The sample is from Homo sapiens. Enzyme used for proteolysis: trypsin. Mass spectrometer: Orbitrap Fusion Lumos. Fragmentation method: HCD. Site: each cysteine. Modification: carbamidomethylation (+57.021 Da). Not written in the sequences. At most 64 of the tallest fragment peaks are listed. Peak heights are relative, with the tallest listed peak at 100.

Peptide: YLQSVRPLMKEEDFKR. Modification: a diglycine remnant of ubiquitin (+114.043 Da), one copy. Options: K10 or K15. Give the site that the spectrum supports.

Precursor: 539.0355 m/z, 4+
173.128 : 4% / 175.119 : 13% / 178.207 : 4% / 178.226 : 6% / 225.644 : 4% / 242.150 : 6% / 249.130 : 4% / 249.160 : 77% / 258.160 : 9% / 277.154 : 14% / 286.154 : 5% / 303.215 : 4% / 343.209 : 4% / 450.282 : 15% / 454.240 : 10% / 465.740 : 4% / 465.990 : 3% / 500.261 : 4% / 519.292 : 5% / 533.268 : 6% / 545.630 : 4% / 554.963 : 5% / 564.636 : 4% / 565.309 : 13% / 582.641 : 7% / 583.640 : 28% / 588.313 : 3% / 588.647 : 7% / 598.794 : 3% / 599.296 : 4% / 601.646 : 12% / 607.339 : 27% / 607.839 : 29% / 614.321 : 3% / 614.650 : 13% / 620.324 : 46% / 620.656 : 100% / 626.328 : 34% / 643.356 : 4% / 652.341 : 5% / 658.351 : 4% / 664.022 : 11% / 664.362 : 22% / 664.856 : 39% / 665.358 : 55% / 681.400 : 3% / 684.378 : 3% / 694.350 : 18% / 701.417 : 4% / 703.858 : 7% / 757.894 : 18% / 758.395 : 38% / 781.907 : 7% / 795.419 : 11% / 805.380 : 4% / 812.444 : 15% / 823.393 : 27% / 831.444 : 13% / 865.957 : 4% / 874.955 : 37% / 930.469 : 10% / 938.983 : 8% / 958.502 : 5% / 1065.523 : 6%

The site is K10, and the peptide is written YLQSVRPLMK(+114.04)EEDFKR. The observation of y3 at 450.282, y5 at 694.350 and y6 at 823.393 is consistent with K10 and inconsistent with K15.

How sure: confident, 99%
Labelled peaks:
| m/z | ion |
|---|---|
| 175.119 | y1 |
| 303.215 | y2 |
| 450.282 | y3 |
| 225.644 | y3++ |
| 565.309 | y4 |
| 694.350 | y5 |
| 823.393 | y6 |
| 1065.523 | y7 |
| 533.268 | y7++ |
| 598.794 | y8++ |
| 703.858 | y10++ |
| 781.907 | y11++ |
| 831.444 | y12++ |
| 874.955 | y13++ |
| 583.640 | y13+++ |
| 938.983 | y14++ |
| 626.328 | y14+++ |
| 664.022 | y15+++ |
| 277.154 | b2 |
| 805.380 | y6-H2O |
| 865.957 | y13-H2O++ |
| 930.469 | y14-NH3++ |
| 249.160 | a2 |
| 343.209 | int SVR |
| 599.296 | y8++ 13C |
| 664.362 | y15+++ 13C |